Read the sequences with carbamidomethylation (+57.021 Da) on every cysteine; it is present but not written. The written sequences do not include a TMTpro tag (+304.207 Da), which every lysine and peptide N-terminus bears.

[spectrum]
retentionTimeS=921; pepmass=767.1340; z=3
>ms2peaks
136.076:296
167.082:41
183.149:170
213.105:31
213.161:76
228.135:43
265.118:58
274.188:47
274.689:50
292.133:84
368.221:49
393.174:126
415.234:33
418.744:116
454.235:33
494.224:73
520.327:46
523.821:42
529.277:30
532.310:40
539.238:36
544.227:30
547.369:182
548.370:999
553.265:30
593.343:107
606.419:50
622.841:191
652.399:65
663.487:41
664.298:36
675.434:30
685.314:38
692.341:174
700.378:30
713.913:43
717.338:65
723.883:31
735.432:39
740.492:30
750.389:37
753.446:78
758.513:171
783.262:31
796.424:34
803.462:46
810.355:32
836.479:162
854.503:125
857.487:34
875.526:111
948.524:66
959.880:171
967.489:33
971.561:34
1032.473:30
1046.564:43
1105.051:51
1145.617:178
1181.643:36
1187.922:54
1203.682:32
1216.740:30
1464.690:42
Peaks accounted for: 548.370 [y2 +PK] | 274.689 [y2^2+] | 758.513 [y4 +PI] | 652.399 [b3 +SFL] | 753.446 [b4 +T] | 854.503 [b5 +T] | 1145.617 [b7 +YQ] | 735.432 [b4-18] | 836.479 [b5-18] | 213.161 [internal VL] | 228.135 [internal QV] | 265.118 [internal TY] | 393.174 [internal TYQ] | 494.224 [internal TTYQ] | 136.076 [Y immonium]
Peptide call: SFLTTYQVLALPIPK 0.90
PTMs: only the fixed ones
Formula: C98[13C]14H181N19[15N]4O27
Calculated monoisotopic mass: 2298.3848 Da
Intensity explained: 47%
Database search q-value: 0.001
Protein: WD repeat and SOCS box-containing protein 2 (WSB2, Q9NYS7)
Protein positions: 379-393
Species: Homo sapiens
Measured neutral mass: 2298.380 Da

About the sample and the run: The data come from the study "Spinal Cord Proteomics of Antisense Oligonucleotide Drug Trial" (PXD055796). Organism of origin: Homo sapiens. Recorded for this sample: run type: fraction series; material: spinal cord tissue; extract: high-pH reversed-phase peptide fraction; fraction: 58. For digestion, trypsin was used. Spectra from Orbitrap Astral, fragmentation method HCD.